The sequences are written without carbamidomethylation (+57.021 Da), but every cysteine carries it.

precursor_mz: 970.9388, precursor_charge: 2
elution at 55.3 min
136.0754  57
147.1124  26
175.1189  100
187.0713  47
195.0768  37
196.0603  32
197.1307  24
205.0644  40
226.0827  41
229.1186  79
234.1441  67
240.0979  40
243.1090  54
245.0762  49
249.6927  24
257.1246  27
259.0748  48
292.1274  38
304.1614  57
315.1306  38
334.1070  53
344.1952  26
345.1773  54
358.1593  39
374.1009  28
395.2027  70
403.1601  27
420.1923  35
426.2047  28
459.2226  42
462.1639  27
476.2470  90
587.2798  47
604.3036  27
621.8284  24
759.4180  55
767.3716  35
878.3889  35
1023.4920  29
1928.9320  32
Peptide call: IDEM[Oxidation]GEQVQQYQNQSK
Estimated confidence: confident, 99%
Monoisotopic mass: 1939.8582 Da; Mass error: +2.5 ppm; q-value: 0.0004; From protein: Dynein gamma chain, flagellar outer arm (ODA2, Q39575); Measured neutral mass: 1939.863 Da; Order not fixed by the main ion series: I1-D2, M4-V8, N13-Q14
Marked peaks: 147.1124 = y1+ | 234.1441 = y2+ | 476.2470 = y4+ | 604.3036 = y5+ | 767.3716 = y6+ | 1023.4920 = y8+ | 229.1186 = b2+ | 358.1593 = b3+ | 344.1952 = y3-H2O+ | 345.1773 = y3-NH3+ | 459.2226 = y4-NH3+ | 587.2798 = y5-NH3+ | 878.3889 = y7-NH3+ | 315.1306 = int(GEQ) | 334.1070 = int(EM[Oxidation]G) | 462.1639 = int(M[Oxidation]GEQ) | 136.0754 = imm(Y)

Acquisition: Taxon: Chlamydomonas reinhardtii. Conditions of this sample: strain: M32; genotype: wild type; material: isolated cilia. The proteins were cleaved with trypsin. Peptides were fragmented with HCD and the spectra were recorded on Q Exactive HF.